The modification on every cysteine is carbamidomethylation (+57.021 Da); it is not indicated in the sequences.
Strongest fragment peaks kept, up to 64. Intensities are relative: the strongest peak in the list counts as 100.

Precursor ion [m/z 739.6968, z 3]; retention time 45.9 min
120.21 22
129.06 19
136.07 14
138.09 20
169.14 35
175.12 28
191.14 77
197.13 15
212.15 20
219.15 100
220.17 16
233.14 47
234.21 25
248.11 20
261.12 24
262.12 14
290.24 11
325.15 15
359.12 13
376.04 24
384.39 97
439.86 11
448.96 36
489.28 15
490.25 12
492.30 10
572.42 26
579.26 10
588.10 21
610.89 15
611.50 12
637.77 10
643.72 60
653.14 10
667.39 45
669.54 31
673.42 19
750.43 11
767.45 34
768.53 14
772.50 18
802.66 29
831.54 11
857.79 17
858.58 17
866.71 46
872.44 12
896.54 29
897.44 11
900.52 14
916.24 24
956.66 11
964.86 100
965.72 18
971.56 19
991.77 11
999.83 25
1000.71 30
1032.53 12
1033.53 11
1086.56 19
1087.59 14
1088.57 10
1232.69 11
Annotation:
  120.21 immonium F
  136.07 immonium Y
  175.12 y1+
  191.14 a2+
  219.15 b2+
  290.24 b3+
  384.39 y6++
  448.96 y7++
  588.10 y9++
  643.72 y15+++
  667.39 y16+++
  669.54 y10++
  750.43 y6-NH3+
  767.45 y6+
  768.53 y6+ 13C
  802.66 y12++
  866.71 y13++
  896.54 y7+
  897.44 y7+ 13C
  916.24 y14++
  964.86 y15++
Putative peptide: AFAPVQEHYYDEPPRIER
P(correct): 0.99
Modified residues: none | Formula: C101H145N27O30 | Calculated mass: 2216.0651 Da | Precursor mass error: +1.6 ppm | Matched intensity: 53% | Protein match: Aminotransferase class-III (MSMEG_5211, A0R2R8) | Observed mass: 2216.069 Da | Order taken from the database: A1-F2, E7-H8, Y10-D11, P13-E17

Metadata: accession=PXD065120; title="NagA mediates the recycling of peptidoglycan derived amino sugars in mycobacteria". Organism of origin: Mycolicibacterium smegmatis. Recorded for this sample: material: whole cells; medium: Middlebrook 7H9; time: mid-exponential phase (OD600 0.8); genotype: wild type. The sample was digested using trypsin. Measured on Orbitrap Fusion. MS2 resolution: low (0.5 m/z tolerance).